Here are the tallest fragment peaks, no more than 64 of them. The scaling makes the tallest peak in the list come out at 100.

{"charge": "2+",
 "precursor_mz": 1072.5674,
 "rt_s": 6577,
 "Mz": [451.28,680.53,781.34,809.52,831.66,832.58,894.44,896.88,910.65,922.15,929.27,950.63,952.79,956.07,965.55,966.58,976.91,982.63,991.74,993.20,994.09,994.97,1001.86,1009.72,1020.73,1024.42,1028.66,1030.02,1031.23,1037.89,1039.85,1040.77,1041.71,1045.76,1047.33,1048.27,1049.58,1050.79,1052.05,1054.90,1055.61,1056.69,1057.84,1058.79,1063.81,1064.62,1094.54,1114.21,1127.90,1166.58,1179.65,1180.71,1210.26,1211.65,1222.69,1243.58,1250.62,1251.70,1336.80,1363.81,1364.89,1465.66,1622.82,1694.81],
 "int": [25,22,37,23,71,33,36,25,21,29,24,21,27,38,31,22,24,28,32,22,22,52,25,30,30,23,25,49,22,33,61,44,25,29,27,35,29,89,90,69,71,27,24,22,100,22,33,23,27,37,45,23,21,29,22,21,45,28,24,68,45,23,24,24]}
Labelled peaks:
  451.28 y1
  680.53 y3
  809.52 y4
  1050.79 y6
  1179.65 y7
  1250.62 y8
  1363.81 y9
  781.34 b7
  894.44 b8
  965.55 b9
  1094.54 b10
  1222.69 b11
  1063.81 prec-H2O++
  966.58 b9 13C
  1180.71 y7 13C
  1251.70 y8 13C
  1364.89 y9 13C
Best hit: HSQAVEELAEQLEQTK[TMTpro]
Assignment confidence: almost certain, 99%
Theoretical neutral mass: 2143.1082 Da | Mass error: +5.6 ppm | Explained intensity: 31% | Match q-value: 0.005 | Source protein: Myosin-9 (MYH9, P35579) | Protein's organism: Homo sapiens | Measured neutral mass: 2143.120 Da | Stretches of unproven order: H1-E7, Q14-T15

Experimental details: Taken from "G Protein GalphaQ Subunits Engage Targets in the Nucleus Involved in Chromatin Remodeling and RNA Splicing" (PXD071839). The sample originates from Homo sapiens. Proteolytic enzyme: trypsin. Data were collected with CID fragmentation on Orbitrap Fusion. Fragment tolerance: 0.5 m/z.